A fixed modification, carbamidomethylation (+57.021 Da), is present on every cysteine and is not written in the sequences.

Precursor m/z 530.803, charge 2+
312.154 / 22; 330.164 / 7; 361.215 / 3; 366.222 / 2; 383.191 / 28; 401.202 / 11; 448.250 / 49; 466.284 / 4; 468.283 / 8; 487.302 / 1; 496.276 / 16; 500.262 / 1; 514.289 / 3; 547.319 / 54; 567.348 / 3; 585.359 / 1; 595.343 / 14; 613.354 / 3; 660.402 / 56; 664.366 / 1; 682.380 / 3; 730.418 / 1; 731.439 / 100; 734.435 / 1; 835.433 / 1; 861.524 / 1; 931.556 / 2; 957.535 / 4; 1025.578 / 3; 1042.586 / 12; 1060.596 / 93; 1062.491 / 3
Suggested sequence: EK(+72.02)ALVSSVR 90%
Mods: lactylation on K2; Molecular formula: C45H81N13O16; Intensity explained: 92%; Bond coverage: 6 of 8; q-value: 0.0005; From protein: Albumin (Alb, P07724); Position in protein: 211-219; Measured neutral mass: 1059.591 Da; Residues whose order the peaks leave open: S7-R9
Assignments:
312.154 / 22 "b2-H2O"; 330.164 / 7 "b2"; 361.215 / 3 "y3"; 366.222 / 2 "y7++"; 383.191 / 28 "b3-H2O"; 401.202 / 11 "b3"; 448.250 / 49 "y4"; 466.284 / 4 "y8++"; 468.283 / 8 "unknown"; 487.302 / 1 "unknown"; 496.276 / 16 "b4-H2O"; 500.262 / 1 "unknown"; 514.289 / 3 "b4"; 547.319 / 54 "y5"; 567.348 / 3 "unknown"; 585.359 / 1 "a5"; 595.343 / 14 "b5-H2O"; 613.354 / 3 "b5"; 660.402 / 56 "y6"; 664.366 / 1 "unknown"; 682.380 / 3 "b6-H2O"; 730.418 / 1 "unknown"; 731.439 / 100 "y7"; 734.435 / 1 "unknown"; 835.433 / 1 "unknown"; 861.524 / 1 "unknown"; 931.556 / 2 "y8"; 957.535 / 4 "unknown"; 1025.578 / 3 "unknown"; 1042.586 / 12 "unknown"; 1060.596 / 93 "precursor"; 1062.491 / 3 "unknown"

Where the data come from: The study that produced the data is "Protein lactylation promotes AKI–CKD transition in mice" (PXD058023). Biological source: Mus musculus. Experimental condition: material: kidney. Proteins were digested with trypsin. The mass spectrometer used for acquisition was timsTOF Pro. Fragment m/z values are singly charged equivalents where a charge could be assigned, and as recorded otherwise.